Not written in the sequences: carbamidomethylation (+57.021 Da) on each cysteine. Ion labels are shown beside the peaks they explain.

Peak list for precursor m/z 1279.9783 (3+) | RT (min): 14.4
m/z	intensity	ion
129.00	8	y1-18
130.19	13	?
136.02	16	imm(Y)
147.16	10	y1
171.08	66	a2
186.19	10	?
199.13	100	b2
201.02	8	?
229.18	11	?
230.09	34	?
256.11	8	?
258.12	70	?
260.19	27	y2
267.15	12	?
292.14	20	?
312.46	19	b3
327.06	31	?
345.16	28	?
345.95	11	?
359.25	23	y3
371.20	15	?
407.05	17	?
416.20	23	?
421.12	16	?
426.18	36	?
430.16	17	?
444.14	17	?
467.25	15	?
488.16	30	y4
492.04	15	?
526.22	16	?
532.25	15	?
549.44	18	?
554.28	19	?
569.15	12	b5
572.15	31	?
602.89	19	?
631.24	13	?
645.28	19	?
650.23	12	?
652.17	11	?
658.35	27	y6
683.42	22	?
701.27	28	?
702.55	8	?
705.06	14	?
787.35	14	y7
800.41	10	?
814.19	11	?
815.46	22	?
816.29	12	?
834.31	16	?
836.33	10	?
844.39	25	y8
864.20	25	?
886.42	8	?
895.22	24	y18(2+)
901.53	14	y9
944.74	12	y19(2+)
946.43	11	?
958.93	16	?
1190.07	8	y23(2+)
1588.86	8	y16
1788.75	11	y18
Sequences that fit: {"VVLPCSVQEYQVGQLYSVAEASKNETGGGEGIEVLK": "90%"}
Molecular formula: C167H269N43O58S; Calculated monoisotopic mass: 3836.9142 Da; Precursor mass error: -0.3 ppm; Intensity explained: 36%; Bonds covered: 15 of 35; Neutral mass: 3836.913 Da; Stretches of unproven order: P4-C5, S6-G13, Q14-S17, A19-E20, A21-G27, G31-I32

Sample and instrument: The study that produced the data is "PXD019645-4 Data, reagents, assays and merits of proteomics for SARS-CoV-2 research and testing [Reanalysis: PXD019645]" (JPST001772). Protein digestion was performed with trypsin. The data come from Orbitrap Fusion Lumos. Fragment masses are of low resolution, good to about 0.5 m/z.